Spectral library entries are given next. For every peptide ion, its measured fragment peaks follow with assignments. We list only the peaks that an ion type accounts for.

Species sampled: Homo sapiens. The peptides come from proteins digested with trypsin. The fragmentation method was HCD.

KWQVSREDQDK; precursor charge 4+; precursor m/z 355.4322
101.07 87 imm Q
101.11 69 a1
129.10 999 y1-H2O
130.09 512 y1-NH3
147.11 512 y1
159.09 167 imm W
222.12 86 b3 2+
244.14 62 internal SR
262.14 227 y2
298.16 183 b2-NH3
315.18 257 b2
372.19 120 y3-H2O
373.17 412 y3-NH3
395.69 78 y6 2+
401.18 60 internal RED
425.23 117 b3-H2O
426.21 90 b3-NH3
430.20 75 y7-H2O 2+
430.69 223 y7-NH3 2+
439.21 823 y7 2+
443.24 245 b3
480.23 70 y8-NH3 2+
488.21 500 internal SRED
488.74 252 y8 2+
616.27 113 y5-H2O
Estimated confidence: 99%

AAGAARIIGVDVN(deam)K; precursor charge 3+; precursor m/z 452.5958
115.09 999 a2
129.10 860 y1-H2O
130.09 662 y1-NH3
143.08 495 b2
147.11 983 y1
200.10 145 b3
253.13 189 b4-H2O
262.14 499 y2
272.12 156 internal GVD
356.20 100 internal GAAR
361.21 231 y3
476.24 96 y4
543.32 142 y10 2+
578.84 93 y11 2+
607.35 950 y12 2+
632.33 158 y6
642.87 236 y13 2+
Estimated confidence: 99%

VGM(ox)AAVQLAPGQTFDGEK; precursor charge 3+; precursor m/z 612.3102
101.07 253 imm Q
120.08 89 imm F
129.10 102 a2
130.09 91 y1-NH3
143.12 78 internal AV-CO
147.11 127 y1
155.08 90 internal PG
171.11 139 internal AV
228.13 90 internal VQ
242.15 83 internal QL
276.10 53 internal GM(ox)A
283.14 206 internal PGQ
304.13 56 b3
333.18 198 y3
341.22 58 internal VQL
347.14 92 internal GM(ox)AA
375.17 58 b4
382.21 95 b5-CH4SO
418.21 59 a5
446.21 326 b5
448.20 102 y4
480.73 68 y9-H2O 2+
481.22 70 y9-NH3 2+
481.28 74 b6-CH4SO
489.73 499 y9 2+
545.28 301 b6
595.27 116 y5
609.34 68 b7-CH4SO
646.28 194 internal PGQTFD
656.31 70 b7-NH3
673.34 613 b7
696.32 200 y6
786.42 155 b8
807.36 56 y7-NH3
824.38 64 y7
881.40 247 y8
960.45 95 y9-H2O
961.44 60 y9-NH3
978.46 999 y9
1049.49 65 y10
Estimated confidence: 99%